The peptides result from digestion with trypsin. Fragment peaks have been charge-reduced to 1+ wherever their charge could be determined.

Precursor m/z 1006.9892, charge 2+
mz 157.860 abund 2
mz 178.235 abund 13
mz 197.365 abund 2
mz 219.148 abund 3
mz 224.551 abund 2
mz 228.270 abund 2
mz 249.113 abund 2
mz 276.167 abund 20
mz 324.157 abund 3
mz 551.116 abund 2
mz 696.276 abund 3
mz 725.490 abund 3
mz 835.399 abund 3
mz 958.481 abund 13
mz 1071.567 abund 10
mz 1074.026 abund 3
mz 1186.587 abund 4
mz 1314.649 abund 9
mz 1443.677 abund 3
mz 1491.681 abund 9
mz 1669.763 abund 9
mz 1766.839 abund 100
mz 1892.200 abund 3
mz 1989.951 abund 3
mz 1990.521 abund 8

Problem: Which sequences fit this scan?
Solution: VFPPEEQDLGPWQVDTR (99%)

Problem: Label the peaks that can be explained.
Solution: a2 219.15, y2 276.17, internal PPE 324.16, y14++ 835.40, y8 958.48, y9 1071.57, y10 1186.59, y11 1314.65, y12 1443.68, y14 1669.76, y15 1766.84

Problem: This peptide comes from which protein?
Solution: ER membrane protein complex subunit 7 (LOC113505395, A0A7E5WUC2, Trichoplusia ni), residues 39 to 55.

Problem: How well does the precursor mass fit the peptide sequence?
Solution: Theoretical m/z 1006.9893; mass error -0.1 ppm.

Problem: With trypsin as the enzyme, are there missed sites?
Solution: No, none.

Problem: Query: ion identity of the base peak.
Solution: The peak at m/z 1766.839 comes from y15, that is, the last 15 residues (PPEEQDLGPWQVDTR), charge 1+.